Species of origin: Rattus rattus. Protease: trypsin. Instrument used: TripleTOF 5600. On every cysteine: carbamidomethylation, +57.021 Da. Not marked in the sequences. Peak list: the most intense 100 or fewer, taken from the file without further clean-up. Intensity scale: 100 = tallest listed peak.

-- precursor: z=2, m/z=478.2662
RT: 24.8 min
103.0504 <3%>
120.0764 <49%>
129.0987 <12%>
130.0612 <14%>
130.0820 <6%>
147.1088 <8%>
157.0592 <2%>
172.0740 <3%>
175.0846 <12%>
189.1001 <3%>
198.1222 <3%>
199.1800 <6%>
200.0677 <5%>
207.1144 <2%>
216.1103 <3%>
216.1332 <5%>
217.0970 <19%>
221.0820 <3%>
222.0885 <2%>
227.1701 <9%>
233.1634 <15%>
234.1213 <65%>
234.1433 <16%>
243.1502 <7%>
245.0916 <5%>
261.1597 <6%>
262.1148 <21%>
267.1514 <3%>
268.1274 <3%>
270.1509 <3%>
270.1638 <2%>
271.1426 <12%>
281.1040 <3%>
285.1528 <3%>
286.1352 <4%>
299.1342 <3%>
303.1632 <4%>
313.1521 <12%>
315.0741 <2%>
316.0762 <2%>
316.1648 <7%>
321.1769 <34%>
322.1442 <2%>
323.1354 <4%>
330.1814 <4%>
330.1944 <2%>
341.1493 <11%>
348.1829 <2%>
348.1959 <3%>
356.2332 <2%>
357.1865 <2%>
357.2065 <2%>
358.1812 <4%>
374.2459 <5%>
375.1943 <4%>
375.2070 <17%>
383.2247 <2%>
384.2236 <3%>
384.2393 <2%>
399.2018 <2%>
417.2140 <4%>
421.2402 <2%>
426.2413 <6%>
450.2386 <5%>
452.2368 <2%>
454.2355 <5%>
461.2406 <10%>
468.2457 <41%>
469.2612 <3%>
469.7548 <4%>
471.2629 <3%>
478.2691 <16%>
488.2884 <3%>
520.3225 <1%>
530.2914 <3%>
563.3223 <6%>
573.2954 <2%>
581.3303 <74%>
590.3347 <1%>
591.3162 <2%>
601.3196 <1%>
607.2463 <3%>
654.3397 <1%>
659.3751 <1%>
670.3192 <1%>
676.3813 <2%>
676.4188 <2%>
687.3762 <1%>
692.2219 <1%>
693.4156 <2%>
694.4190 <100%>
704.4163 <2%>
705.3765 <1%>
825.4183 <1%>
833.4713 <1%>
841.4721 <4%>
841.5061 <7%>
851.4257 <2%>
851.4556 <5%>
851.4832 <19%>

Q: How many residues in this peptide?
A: Its length is 8 residues.

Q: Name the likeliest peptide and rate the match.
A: NFLLFSSK, probability 0.99

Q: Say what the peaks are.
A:
| m/z | ion |
|---|---|
| 234.1433 | y(2) |
| 321.1769 | y(3) |
| 468.2457 | y(4) |
| 581.3303 | y(5) |
| 694.4190 | y(6) |
| 841.4721 | y(7) |
| 421.2402 | y(7)++ |
| 262.1148 | b(2) |
| 375.2070 | b(3) |
| 488.2884 | b(4) |
| 216.1332 | y(2)-H2O |
| 303.1632 | y(3)-H2O |
| 450.2386 | y(4)-H2O |
| 563.3223 | y(5)-H2O |
| 245.0916 | b(2)-NH3 |
| 357.1865 | b(3)-H2O |
| 358.1812 | b(3)-NH3 |
| 471.2629 | b(4)-NH3 |
| 234.1213 | a(2) |
| 469.2612 | precursor-H2O++ |
| 469.7548 | precursor-NH3++ |
| 478.2691 | precursor++ |
| 233.1634 | internal FL-CO |
| 261.1597 | internal FL |
| 374.2459 | internal FLL |

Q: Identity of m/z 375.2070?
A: The peak at m/z 375.2070 is the ion b(3), which here means the first 3 residues (NFL), charge 1+.

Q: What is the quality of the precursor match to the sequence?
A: Taking 478.2660 as the calculated m/z, the error equals +0.4 ppm.

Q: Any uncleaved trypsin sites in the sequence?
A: Zero missed sites.